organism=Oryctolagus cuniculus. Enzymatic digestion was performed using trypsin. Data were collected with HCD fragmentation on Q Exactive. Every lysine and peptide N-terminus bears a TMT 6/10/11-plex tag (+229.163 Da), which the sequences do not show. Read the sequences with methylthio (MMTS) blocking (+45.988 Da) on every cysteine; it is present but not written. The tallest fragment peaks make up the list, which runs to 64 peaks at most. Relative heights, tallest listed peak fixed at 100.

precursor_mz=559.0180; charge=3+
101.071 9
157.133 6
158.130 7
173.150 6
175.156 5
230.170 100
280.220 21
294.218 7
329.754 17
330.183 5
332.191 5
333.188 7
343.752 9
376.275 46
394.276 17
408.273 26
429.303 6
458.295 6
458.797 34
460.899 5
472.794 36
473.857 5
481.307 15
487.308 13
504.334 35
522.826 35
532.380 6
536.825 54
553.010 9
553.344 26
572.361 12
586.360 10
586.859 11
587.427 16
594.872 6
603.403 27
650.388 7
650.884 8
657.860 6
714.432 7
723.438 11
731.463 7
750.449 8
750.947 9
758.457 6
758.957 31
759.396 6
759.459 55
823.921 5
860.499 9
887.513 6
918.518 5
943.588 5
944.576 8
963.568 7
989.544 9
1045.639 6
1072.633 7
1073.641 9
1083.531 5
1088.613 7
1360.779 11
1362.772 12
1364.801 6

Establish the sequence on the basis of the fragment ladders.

Charge 3+ and m/z 559.0180 put the neutral mass of the precursor at 1674.032 Da.

y ions: C-terminus first, starting mass water plus a proton (19.018):
y1 376.275: +357.257 = K(+229.16)
y2 504.334: +128.059 = Q
y3 603.403: +99.069 = V
y4 731.463: +128.060 = Q
y5 860.499: +129.036 = E
y6 989.544: +129.045 = E
y7 1088.613: +99.069 = V
How far from the last y ion to MH+? 586.43 = K(+229.16) with the terminal +229.16

b ladder as read from the N-terminus, with a proton (1.007) as the base:
b1 587.427: +586.420 = K(+229.16) with the terminal +229.16
b? 944.576: +357.149 = an open gap
b? 1072.633: +128.057 = Q
Interval from the last b ion to the full peptide (MH+ less H2O): 584.40 = an open gap

The peptide that matches is KVEEQVQK, with a calculated mass of 1674.028 Da.

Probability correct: 99%
Peaks accounted for: 376.275 is y1, 504.334 is y2, 603.403 is y3, 731.463 is y4, 860.499 is y5, 989.544 is y6, 1088.613 is y7, 587.427 is b1, 294.218 is b1++, 343.752 is b2++, 408.273 is b3++, 944.576 is b4, 472.794 is b4++, 1072.633 is b5, 536.825 is b5++, 586.360 is b6++, 650.388 is b7++, 487.308 is y2-NH3, 714.432 is y4-NH3, 553.010 is p-H2O+++, 553.344 is p-NH3+++, 101.071 is imm Q, 230.170 is whole tag, 586.859 is b6++ iso1, 650.884 is b7++ iso1, 1073.641 is b5 iso1